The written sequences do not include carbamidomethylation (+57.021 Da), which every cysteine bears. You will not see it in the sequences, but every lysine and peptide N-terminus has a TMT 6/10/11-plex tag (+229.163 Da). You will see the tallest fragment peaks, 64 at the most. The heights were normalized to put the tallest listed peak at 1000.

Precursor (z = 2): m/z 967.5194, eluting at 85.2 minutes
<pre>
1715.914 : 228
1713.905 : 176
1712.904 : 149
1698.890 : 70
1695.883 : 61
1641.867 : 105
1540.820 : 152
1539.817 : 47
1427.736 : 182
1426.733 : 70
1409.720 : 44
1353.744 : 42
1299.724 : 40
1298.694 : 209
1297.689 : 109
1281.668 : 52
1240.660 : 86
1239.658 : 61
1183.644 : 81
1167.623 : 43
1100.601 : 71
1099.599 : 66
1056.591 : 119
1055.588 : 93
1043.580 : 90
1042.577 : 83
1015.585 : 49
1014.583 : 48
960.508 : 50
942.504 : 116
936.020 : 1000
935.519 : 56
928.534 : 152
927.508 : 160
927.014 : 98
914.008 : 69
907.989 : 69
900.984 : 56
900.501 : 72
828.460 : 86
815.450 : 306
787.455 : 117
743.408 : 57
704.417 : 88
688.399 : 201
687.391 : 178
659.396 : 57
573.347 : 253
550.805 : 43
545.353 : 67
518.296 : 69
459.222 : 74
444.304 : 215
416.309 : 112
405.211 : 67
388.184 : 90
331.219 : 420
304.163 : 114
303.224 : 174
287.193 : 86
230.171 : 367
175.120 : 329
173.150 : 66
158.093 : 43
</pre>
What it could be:
  TIENQLNGM[+15.9949]GILTER: secure, 99%
Mods: oxidation on M9
Error: +5.2 ppm
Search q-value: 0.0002
Protein: Ig domain protein group 2 domain protein (Dhaf_4476, B8FWI0)
Order taken from the database: G10-I11
Peaks accounted for: 158.093 is y(1)-NH3 | 175.120 is y(1) | 230.171 is tag ion | 303.224 is a(1) | 304.163 is y(2) | 331.219 is b(1) | 388.184 is y(3)-NH3 | 405.211 is y(3) | 416.309 is a(2) | 444.304 is b(2) | 518.296 is y(4) | 545.353 is a(3) | 573.347 is b(3) | 659.396 is a(4) | 687.391 is b(4) | 688.399 is y(6) | 787.455 is a(5) | 815.450 is b(5) | 828.460 is y(8)-CH4SO | 928.534 is b(6) | 935.519 is precursor-CH4SO++ | 942.504 is y(9)-CH4SO | 1014.583 is a(7) | 1015.585 is a(7) M+1 | 1042.577 is b(7) | 1043.580 is b(7) M+1 | 1055.588 is y(10)-CH4SO | 1056.591 is y(10)-CH4SO M+1 | 1099.599 is b(8) | 1100.601 is b(8) M+1 | 1183.644 is y(11)-CH4SO | 1239.658 is b(10)-CH4SO | 1240.660 is b(10)-CH4SO M+1 | 1297.689 is y(12)-CH4SO | 1426.733 is y(13)-CH4SO | 1539.817 is y(14)-CH4SO

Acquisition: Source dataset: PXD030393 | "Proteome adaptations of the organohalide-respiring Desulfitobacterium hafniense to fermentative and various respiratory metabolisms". Taxon: Desulfitobacterium hafniense DCB-2. Sample conditions: strain: DCB-2; material: cells; extract: OFF-Gel peptide fraction; fraction: 02. The digestion used trypsin. Note that the data were acquired on Orbitrap Fusion Lumos with HCD fragmentation.